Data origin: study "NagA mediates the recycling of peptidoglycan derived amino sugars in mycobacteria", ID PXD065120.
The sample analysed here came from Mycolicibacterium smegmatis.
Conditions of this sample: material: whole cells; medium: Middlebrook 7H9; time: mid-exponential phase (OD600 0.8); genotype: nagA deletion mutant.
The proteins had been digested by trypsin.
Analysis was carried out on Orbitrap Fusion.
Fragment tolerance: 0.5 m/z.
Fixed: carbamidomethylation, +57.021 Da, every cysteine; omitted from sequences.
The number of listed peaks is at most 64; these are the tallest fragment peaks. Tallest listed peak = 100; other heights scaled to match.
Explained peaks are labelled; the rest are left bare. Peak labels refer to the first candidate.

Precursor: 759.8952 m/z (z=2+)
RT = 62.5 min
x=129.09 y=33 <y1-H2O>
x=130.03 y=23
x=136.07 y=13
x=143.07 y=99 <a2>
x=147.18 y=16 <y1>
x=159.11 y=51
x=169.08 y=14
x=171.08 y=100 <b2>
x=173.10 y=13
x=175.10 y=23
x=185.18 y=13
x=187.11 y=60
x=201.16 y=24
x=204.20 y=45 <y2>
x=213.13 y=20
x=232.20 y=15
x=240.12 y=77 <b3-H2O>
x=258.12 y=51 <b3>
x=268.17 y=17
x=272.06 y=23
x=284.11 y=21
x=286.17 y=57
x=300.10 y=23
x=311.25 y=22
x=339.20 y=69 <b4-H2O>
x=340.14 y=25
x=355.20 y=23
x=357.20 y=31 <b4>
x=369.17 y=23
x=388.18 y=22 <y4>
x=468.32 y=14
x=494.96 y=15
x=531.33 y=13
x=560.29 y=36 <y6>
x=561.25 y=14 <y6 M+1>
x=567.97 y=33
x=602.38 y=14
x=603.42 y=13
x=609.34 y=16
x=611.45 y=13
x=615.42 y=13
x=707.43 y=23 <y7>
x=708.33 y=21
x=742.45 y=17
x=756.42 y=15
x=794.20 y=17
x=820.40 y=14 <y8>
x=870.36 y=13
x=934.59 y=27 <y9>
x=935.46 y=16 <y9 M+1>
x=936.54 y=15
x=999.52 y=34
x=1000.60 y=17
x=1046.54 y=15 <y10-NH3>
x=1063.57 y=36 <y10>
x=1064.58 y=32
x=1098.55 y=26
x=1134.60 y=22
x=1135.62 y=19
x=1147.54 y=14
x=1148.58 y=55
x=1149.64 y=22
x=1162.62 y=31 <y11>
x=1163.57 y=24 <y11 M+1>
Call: AVSVVENLM[+15.9949]GDALGK [high, 99%]
Modified residues: oxidation on M9 | Elemental formula: C64H111N17O23S | Cleavages seen: 11 of 14 | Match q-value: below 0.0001 | From protein: PgPepO oligopeptidase Metallo peptidase MEROPS family M13 (MSMEI_0227, I7FCS2) | Protein positions: 334-348 | Protein's organism: Mycolicibacterium smegmatis